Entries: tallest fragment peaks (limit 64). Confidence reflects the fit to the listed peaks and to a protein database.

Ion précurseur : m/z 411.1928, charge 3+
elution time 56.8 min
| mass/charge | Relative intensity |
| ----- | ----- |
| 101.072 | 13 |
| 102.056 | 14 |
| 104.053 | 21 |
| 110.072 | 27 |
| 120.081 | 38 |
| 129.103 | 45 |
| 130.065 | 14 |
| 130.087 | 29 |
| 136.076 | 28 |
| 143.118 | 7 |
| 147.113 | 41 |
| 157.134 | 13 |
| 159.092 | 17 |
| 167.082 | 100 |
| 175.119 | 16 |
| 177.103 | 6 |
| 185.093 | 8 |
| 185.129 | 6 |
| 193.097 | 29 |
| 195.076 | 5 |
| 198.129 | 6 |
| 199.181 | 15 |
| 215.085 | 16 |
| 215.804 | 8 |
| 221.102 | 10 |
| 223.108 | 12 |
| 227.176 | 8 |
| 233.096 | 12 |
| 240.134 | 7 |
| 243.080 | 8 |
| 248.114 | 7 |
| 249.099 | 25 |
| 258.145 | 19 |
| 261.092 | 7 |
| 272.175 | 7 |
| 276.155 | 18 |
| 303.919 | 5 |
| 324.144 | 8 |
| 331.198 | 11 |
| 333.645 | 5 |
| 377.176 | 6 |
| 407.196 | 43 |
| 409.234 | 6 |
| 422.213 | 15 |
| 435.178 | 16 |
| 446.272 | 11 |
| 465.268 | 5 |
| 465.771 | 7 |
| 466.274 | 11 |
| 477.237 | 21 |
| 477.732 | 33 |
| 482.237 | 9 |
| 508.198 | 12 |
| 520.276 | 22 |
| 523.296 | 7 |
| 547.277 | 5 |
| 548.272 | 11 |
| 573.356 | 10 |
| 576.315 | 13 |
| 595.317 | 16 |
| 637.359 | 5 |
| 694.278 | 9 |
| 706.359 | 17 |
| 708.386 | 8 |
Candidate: EMQHWIMEK - 0.99
Modifications: none
Elemental formula: C54H82N14O15S2
Error: +3.3 ppm
Intensity explained: 44%
Bond coverage: 7 of 8
Source protein: 45 kDa calcium-binding protein (Sdf4, Q61112)
Location: 121-129
Organism: Mus musculus
Residues whose order the peaks leave open: E1-M2
Peak identities:
129.103: y1-H2O
407.196: y3
147.113: y1
477.732: y7-NH3++
130.087: y1-NH3
110.072: H immonium
520.276: y4
104.053: M immonium
477.237: y7-H2O++
258.145: y2-H2O
276.155: y2
706.359: y5
159.092: W immonium
422.213: y6++
102.056: a1
101.072: Q immonium
508.198: b4-H2O
233.096: a2
694.278: b5-H2O
243.080: b2-H2O
261.092: b2

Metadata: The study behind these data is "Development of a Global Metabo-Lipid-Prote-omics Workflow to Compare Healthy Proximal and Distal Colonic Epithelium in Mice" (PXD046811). The sample is from Mus musculus. Sample details: genotype: wild type; health: healthy. The proteins had been digested by trypsin. For these measurements the instrument was Q Exactive HF-X and fragmentation was done by HCD.